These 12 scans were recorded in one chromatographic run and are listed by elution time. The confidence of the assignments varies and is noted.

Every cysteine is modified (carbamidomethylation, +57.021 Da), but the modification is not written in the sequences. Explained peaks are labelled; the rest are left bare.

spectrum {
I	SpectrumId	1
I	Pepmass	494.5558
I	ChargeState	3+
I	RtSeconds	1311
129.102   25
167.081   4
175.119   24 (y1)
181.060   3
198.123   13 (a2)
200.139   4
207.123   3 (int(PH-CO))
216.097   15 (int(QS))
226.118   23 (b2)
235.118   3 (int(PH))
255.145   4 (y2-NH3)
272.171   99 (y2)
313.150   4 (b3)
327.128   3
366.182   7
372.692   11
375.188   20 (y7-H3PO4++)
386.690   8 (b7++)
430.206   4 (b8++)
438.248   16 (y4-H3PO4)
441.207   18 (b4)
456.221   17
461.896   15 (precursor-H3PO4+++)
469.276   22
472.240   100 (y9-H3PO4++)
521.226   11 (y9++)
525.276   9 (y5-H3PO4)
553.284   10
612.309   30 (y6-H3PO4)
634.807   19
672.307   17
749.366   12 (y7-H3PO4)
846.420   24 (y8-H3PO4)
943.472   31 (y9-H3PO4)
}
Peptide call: PQSQPPHSSPS(ph)PR
ID confidence: 95%
Error: -0.3 ppm
Neutral mass: 1480.646 Da
Residues the ladder does not order: P1-Q2, P5-H7, S9-S11

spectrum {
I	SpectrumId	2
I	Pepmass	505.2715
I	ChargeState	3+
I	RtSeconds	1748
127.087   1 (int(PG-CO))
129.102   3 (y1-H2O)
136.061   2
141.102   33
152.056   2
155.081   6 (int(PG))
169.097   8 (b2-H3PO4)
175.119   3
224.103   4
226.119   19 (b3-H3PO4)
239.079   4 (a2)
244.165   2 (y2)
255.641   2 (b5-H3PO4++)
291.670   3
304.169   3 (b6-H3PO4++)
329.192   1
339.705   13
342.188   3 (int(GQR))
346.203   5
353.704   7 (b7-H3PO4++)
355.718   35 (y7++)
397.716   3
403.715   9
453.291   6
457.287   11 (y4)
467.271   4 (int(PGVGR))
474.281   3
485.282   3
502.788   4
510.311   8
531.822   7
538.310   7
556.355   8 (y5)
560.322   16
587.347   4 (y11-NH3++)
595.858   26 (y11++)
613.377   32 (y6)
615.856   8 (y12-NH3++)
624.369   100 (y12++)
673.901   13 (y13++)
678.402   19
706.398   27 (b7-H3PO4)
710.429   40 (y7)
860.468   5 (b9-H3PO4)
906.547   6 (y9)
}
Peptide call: S(ph)VGQRPVPGVGRPK
ID confidence: 99%
Error: +0.0 ppm
Neutral mass: 1512.793 Da
Residues the ladder does not order: Q4-R5, P6-V7, G11-R12, P13-K14

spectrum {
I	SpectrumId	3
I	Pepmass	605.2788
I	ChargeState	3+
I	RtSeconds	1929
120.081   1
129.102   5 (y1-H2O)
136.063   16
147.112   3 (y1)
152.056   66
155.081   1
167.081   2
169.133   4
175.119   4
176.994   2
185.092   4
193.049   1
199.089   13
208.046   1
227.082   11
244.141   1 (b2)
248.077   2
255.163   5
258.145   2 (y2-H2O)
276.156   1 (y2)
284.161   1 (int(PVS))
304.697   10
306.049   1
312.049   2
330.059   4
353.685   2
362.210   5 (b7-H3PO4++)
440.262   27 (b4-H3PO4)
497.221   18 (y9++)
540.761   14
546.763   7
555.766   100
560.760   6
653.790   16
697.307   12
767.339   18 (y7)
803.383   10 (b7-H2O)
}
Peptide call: SRLT(ph)PVSPESSSTEEK
ID confidence: 90%
Error: +0.2 ppm
Neutral mass: 1812.815 Da
Residues the ladder does not order: S1-R2, L3-S7, P8-E9, S10-E14

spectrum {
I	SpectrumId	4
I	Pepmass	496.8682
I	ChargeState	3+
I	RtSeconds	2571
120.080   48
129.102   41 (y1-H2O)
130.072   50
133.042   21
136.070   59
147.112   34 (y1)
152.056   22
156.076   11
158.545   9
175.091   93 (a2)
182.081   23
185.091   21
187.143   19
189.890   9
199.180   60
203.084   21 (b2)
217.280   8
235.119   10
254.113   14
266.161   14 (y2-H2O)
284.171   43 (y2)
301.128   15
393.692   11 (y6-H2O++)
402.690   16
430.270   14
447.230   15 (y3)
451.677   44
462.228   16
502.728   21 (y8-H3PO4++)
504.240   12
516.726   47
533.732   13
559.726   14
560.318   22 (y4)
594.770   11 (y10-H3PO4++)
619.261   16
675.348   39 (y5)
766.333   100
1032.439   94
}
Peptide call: MASPS(ph)MEDLYHK
ID confidence: 80%
Next best: MAS(ph)PSMEDLYHK (prob. 20%)
Positional isomers that this scan does not fully resolve.
Neutral mass: 1487.583 Da

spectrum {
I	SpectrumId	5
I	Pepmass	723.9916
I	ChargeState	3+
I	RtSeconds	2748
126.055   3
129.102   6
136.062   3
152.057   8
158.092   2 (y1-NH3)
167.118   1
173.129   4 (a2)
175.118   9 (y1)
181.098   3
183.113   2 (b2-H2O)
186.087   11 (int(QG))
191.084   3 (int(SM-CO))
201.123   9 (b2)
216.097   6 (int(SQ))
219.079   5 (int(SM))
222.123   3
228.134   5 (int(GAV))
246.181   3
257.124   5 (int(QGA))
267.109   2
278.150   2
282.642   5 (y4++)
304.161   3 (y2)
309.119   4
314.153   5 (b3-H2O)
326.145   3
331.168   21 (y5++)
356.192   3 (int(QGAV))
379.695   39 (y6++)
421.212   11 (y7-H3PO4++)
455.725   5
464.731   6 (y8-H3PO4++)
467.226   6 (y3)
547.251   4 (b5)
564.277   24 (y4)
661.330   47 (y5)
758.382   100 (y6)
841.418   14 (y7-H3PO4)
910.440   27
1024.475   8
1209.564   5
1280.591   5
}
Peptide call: LSMSQGAVANANST(ph)PPPYER
ID confidence: 95%
Error: -1.5 ppm
Neutral mass: 2168.953 Da
Residues the ladder does not order: L1-S2, M3-Q5, G6-T14

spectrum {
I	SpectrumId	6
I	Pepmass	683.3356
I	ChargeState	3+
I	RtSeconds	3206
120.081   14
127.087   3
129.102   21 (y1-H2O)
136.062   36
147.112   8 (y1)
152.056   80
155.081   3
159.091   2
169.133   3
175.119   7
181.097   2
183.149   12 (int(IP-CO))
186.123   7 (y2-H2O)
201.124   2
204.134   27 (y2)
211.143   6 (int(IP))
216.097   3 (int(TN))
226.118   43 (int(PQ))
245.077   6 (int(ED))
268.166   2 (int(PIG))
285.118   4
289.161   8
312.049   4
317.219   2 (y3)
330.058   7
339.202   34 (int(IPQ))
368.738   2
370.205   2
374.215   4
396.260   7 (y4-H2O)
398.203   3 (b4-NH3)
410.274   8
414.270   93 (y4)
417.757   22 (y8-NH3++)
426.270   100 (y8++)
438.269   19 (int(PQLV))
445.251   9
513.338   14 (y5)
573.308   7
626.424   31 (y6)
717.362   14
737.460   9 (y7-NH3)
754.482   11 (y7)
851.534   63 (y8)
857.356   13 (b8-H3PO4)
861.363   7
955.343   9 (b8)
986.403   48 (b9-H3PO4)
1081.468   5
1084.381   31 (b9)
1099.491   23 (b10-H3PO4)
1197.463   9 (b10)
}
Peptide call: KATNES(ph)EDEIPQLVPIGK
ID confidence: 90%
Next best: KAT(ph)NESEDEIPQLVPIGK (prob. 10%)
Positional isomers that this scan does not fully resolve.
Error: -1.2 ppm
Neutral mass: 2046.985 Da
Residues the ladder does not order: K1-D8

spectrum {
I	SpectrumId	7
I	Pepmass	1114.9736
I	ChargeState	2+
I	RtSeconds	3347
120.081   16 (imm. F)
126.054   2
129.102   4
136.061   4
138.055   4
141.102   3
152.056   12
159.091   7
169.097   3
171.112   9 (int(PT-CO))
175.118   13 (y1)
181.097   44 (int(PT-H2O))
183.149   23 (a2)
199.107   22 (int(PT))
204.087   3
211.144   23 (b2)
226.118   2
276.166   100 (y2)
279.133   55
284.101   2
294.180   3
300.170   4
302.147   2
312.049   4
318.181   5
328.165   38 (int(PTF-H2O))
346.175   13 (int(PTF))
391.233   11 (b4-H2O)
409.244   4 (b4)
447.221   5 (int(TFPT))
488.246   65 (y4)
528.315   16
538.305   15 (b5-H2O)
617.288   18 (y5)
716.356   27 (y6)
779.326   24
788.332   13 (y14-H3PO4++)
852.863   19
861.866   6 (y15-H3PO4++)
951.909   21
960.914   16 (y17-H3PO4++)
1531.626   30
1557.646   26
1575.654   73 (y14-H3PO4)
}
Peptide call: PLPTFPTSECTS(ph)DVEPDTR
ID confidence: 40%
Next best: PLPTFPTSECT(ph)SDVEPDTR (prob. 25%); PLPTFPTS(ph)ECTSDVEPDTR (prob. 15%); PLPTFPT(ph)SECTSDVEPDTR (prob. 5%)
Positional isomers that this scan does not fully resolve.
Neutral mass: 2227.933 Da

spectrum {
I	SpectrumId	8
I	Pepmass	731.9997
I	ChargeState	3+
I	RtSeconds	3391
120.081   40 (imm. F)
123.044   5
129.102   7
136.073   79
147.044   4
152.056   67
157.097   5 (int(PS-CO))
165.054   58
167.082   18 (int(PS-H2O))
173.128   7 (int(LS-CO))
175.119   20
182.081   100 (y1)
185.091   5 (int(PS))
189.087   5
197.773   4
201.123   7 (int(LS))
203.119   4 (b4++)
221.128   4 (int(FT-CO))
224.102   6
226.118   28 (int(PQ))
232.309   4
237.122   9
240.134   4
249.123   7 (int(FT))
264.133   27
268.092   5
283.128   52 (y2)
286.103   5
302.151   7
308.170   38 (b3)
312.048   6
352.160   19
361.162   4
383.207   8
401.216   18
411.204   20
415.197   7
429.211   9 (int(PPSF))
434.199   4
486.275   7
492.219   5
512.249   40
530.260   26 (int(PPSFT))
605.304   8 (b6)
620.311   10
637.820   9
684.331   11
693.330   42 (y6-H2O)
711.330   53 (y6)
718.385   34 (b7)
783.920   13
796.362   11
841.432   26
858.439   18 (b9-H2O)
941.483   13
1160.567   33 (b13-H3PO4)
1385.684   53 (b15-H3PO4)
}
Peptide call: LGHPEALSAGTGS(ph)PQPPSFTY
ID confidence: 45%
Next best: LGHPEALS(ph)AGTGSPQPPSFTY (prob. 35%); LGHPEALSAGT(ph)GSPQPPSFTY (prob. 5%)
Positional isomers that this scan does not fully resolve.
Neutral mass: 2192.977 Da

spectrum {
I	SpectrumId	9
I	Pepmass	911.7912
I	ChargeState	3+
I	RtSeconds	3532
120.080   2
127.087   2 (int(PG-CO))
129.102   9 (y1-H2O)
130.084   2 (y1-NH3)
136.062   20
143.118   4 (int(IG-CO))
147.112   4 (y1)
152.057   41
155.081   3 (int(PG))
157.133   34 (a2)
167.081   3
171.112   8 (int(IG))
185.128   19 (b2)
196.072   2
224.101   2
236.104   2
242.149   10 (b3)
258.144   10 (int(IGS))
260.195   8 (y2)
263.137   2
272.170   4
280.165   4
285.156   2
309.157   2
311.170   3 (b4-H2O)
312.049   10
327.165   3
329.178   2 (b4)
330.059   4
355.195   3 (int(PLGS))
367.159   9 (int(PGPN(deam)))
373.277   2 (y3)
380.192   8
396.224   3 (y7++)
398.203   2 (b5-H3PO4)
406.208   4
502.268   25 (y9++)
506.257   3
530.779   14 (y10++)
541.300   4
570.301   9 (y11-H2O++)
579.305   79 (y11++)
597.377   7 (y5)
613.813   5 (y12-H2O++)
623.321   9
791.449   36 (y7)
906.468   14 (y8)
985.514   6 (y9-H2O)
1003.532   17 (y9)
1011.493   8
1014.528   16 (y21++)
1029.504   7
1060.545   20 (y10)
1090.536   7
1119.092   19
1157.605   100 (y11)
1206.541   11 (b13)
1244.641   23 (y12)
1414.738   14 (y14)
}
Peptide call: AIGSS(ph)PLGSGEGLLGLSPGPN(deam)GHSHLLK
ID confidence: 90%
Error: -0.6 ppm
Neutral mass: 2732.352 Da
Residues the ladder does not order: A1-I2, S5-L7, G8-L13, G15-L16, G22-H23, S24-H25

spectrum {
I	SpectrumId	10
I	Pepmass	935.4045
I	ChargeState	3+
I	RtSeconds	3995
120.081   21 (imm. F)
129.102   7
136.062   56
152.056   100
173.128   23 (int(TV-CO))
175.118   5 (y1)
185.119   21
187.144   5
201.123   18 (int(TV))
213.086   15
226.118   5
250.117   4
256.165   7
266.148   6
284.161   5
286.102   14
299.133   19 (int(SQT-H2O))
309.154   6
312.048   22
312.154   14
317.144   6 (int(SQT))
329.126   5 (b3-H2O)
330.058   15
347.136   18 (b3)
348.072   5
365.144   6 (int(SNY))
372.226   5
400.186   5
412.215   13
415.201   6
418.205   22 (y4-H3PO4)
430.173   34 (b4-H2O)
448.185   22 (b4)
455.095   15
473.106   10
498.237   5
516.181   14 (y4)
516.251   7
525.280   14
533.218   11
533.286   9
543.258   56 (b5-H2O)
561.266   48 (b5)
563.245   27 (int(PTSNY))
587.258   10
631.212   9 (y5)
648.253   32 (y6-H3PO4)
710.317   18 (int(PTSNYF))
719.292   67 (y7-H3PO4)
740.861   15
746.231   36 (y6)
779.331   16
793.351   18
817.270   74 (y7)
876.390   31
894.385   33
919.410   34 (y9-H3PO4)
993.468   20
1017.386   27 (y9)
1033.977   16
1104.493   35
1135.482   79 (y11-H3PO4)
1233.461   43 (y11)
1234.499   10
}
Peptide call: MSQTLPTSNYFTTVSESLADDSSS(ph)R
ID confidence: 40%
Next best: MSQTLPTSNYFTTVSESLADDS(ph)SSR (prob. 30%); MSQTLPTSNYFTTVSESLADDSS(ph)SR (prob. 15%)
Positional isomers that this scan does not fully resolve.
Neutral mass: 2803.192 Da

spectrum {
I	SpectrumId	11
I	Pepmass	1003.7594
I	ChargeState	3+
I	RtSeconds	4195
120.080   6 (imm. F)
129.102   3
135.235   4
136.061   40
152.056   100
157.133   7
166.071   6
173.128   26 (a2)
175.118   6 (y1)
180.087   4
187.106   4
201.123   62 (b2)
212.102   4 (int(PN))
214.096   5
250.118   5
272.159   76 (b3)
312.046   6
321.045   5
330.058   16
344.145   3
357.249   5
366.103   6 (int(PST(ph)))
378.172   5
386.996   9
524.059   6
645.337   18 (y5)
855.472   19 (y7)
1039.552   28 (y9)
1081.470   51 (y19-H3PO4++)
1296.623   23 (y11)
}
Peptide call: SLAIPST(ph)PPNS(ph)PSHS(ph)PCPSPLPFEPR
ID confidence: 35%
Next best: SLAIPS(ph)TPPNS(ph)PSHS(ph)PCPSPLPFEPR (prob. 25%); SLAIPST(ph)PPNSPS(ph)HS(ph)PCPSPLPFEPR (prob. 10%); SLAIPST(ph)PPNS(ph)PS(ph)HSPCPSPLPFEPR (prob. 5%)
Positional isomers that this scan does not fully resolve.
Neutral mass: 3008.256 Da

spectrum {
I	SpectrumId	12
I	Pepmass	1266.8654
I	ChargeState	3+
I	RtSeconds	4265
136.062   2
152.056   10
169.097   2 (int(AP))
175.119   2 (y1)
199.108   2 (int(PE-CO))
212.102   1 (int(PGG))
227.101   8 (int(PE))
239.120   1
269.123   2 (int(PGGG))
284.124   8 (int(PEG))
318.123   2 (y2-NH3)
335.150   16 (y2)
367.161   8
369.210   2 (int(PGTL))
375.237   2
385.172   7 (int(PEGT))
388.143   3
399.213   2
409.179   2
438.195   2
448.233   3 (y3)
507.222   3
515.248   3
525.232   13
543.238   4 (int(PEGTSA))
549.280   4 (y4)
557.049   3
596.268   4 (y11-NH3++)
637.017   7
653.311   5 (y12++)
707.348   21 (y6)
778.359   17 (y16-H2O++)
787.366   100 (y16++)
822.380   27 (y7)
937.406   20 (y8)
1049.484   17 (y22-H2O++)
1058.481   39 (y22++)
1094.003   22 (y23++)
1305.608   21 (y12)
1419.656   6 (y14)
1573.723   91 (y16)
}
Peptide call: LAS(ph)PS(ph)GS(ph)TSSGLEVVAPEGTSAPGGGPGTLDDSATICR
ID confidence: 15%
Next best: LASPS(ph)GS(ph)TSS(ph)GLEVVAPEGTSAPGGGPGTLDDSATICR (prob. 15%); LASPS(ph)GS(ph)TS(ph)SGLEVVAPEGTSAPGGGPGTLDDSATICR (prob. 15%); LAS(ph)PS(ph)GST(ph)SSGLEVVAPEGTSAPGGGPGTLDDSATICR (prob. 10%)
Positional isomers that this scan does not fully resolve.
Neutral mass: 3797.574 Da

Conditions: The sample derives from Homo sapiens. The protein sample was treated with trypsin for digestion. The instrument was Q Exactive Plus.